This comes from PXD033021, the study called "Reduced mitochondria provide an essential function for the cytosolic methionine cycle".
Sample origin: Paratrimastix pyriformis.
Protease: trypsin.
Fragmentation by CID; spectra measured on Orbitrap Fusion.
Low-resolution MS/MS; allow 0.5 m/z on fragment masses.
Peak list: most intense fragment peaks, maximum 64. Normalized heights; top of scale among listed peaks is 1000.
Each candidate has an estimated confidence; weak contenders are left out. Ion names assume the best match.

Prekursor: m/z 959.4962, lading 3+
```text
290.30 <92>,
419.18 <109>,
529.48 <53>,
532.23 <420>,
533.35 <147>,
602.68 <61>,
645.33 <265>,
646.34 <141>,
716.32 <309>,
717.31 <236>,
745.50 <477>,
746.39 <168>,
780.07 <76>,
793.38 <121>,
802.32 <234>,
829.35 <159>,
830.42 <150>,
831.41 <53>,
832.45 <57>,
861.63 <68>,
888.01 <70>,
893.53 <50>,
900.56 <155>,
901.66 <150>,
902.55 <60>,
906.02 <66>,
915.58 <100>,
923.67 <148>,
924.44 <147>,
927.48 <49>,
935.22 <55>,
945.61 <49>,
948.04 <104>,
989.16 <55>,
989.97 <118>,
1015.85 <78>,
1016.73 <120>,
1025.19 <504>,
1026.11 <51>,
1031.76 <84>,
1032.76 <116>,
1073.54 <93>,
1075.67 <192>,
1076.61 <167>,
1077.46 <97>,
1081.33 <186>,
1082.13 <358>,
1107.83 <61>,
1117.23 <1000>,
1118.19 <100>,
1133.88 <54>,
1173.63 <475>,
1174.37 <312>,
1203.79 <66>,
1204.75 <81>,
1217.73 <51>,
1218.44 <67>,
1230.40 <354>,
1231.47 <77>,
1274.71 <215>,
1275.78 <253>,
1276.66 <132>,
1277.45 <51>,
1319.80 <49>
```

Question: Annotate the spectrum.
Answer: 290.30 is y2; 419.18 is y3; 532.23 is y4; 645.33 is y5; 716.32 is y6; 829.35 is y7; 900.56 is y8; 1031.76 is y9; 1217.73 is y11; 1274.71 is y12; 780.07 is y15^2+; 861.63 is b6; 1075.67 is b8; 1203.79 is b10; 745.50 is b13^2+; 802.32 is b14^2+; 888.01 is b16^2+; 923.67 is b17^2+; 989.16 is b18^2+; 1081.33 is b20^2+; 945.61 is b7-17; 533.35 is y4 13C

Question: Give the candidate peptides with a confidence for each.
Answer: (tmt)-LMATNTTLGADNGIGDAMALAILEDR
Probability correct: 0.99